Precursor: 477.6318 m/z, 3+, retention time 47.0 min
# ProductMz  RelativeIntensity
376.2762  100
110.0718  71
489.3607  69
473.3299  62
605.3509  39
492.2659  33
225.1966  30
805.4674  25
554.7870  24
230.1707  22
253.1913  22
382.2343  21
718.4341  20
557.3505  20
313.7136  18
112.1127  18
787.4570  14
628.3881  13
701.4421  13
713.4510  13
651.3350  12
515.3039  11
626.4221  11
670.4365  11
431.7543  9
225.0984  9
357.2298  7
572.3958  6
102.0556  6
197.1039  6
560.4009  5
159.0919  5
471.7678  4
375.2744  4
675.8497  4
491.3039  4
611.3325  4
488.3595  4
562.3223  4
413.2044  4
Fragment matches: 376.2762 = y(1) +K(+229.16); 489.3607 = y(2) +L; 626.4221 = y(3) +H; 313.7136 = y(3)(2+); 713.4510 = y(4) +S; 357.2298 = y(4)(2+); 492.2659 = b(2) +(+229.16)-FD; 605.3509 = b(3) +L; 718.4341 = b(4) +I; 805.4674 = b(5) +S; 471.7678 = b(6)(2+) +H; 787.4570 = b(5)-18; 197.1039 = SH-28 internal; 225.0984 = SH internal; 110.0718 = immonium H; 230.1707 = whole tag
Putative peptide: (+229.16)-FDLISHLK(+229.16) 99%
Molecular formula: C62[13C]8H113N13[15N]2O16
Calculated monoisotopic mass: 1429.8699 Da
Mass error: +2.6 ppm
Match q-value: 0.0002
Protein: Zinc finger protein 483 (Zfp483, A6KDV6)
Location: 222-229
Precursor neutral mass: 1429.874 Da
Order taken from the database: F1-D2

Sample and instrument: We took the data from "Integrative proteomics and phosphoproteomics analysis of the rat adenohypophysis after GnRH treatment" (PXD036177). Sample species: Rattus norvegicus. Sample conditions: material: adenohypophysis; multiplexed conditions: negative control and GnRH (gonadorelin) treated. The digestion used trypsin. MS2 spectra: HCD, acquired on Q Exactive HF.